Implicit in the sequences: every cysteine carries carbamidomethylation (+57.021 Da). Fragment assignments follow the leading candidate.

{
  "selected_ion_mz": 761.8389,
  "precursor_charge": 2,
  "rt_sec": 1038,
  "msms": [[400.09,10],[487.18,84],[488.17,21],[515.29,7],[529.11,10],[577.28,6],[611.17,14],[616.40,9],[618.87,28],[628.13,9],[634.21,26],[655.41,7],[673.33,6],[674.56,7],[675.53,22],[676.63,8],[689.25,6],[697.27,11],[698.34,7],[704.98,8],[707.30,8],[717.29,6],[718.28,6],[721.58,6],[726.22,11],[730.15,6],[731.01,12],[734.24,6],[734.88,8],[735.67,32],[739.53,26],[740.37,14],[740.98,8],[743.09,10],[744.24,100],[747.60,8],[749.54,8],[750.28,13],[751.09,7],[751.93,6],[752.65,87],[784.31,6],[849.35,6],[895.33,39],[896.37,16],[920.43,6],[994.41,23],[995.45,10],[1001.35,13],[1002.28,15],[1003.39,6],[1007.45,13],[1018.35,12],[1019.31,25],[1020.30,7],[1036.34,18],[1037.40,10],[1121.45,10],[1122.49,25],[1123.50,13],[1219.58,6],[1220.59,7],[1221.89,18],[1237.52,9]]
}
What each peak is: 487.18 (y4), 634.21 (y5 +F), 895.33 (y7 +CT), 994.41 (y8 +V), 1123.50 (y9 +E), 1237.52 (y10 +N), 704.98 (y12++ +GN), 400.09 (b4), 529.11 (b5 +E), 628.13 (b6 +V), 1036.34 (b9 +CTF), 717.29 (y6-H2O), 718.28 (y6-NH3), 1220.59 (y10-NH3), 611.17 (b6-NH3), 1018.35 (b9-H2O), 1019.31 (b9-NH3), 752.65 (precursor-H2O++), 488.17 (y4 isotope), 896.37 (y7 isotope), 995.45 (y8 isotope), 1020.30 (b9-NH3 isotope), 1037.40 (b9 isotope)
Suggested sequence: NGNNEVCTFPNTR
Conf.: confident, 99%
Mods: only the fixed ones | Elemental formula: C61H95N21O23S | Monoisotopic mass: 1521.6630 Da | Error: +0.1 ppm | Matched intensity: 46% | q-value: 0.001 | Residues the ladder does not order: G2-N3, C7-T8, P10-R13

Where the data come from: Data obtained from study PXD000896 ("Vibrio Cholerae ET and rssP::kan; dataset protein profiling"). Species of origin: Vibrio cholerae. Sample conditions: strain: N16961 (El Tor O1); material: culture supernatant; genotype: wild type; medium: LB broth; fraction: gel segment 10. Digest: trypsin. The measurements were made on LTQ Orbitrap Velos. Fragments were measured at unit resolution, so match them within 0.5 m/z.